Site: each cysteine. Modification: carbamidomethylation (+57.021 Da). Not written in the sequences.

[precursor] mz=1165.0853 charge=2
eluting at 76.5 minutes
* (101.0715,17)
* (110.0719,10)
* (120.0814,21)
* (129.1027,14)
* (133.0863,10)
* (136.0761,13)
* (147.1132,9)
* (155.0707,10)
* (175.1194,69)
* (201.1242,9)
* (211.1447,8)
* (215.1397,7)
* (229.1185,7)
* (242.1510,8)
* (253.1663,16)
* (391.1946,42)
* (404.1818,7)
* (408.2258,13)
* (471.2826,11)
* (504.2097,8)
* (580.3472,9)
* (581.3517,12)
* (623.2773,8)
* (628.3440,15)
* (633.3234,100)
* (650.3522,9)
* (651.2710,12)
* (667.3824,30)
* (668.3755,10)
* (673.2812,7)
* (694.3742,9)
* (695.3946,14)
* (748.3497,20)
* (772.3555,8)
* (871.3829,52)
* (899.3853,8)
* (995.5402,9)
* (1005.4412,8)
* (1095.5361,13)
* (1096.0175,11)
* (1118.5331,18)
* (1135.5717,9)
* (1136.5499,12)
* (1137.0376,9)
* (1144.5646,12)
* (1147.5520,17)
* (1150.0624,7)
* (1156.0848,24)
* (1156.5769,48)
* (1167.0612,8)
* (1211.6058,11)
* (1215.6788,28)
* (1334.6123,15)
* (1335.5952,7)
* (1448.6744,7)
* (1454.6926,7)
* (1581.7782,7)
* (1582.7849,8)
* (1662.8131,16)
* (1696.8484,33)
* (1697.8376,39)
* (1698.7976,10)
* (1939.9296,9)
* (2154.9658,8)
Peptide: [Delta:H(2)C(2)]-IRELESQISELQEDLESER - 0.70
Ions assigned:
175.12	y1 +R
391.19	y3 +SE
633.32	y5 +LE
748.35	y6 +D
1005.44	y8 +QE
1118.53	y9 +L
1334.61	y11 +SE
1662.81	y14 +SQI
1095.54	y18++
667.38	b5
995.54	b8 +SQI
1696.85	b14
408.23	b3-NH3
650.35	b5-NH3
1156.08	precursor-H2O++
1156.58	precursor-NH3++
201.12	int. IS
229.12	int. DL
242.15	int. QI
101.07	Imm-Q
1697.84	b14 M+1

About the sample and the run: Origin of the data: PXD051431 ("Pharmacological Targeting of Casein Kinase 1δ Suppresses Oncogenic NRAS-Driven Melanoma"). This sample is of Homo sapiens origin. Recorded for this sample: strain: SK-MEL-103; material: cells; treatment: bait: FLAG-S-NRAS Q61R; extract: tandem affinity purification (anti-FLAG then S-protein). Protease: trypsin. Fragment spectra were generated by HCD and measured on Q Exactive.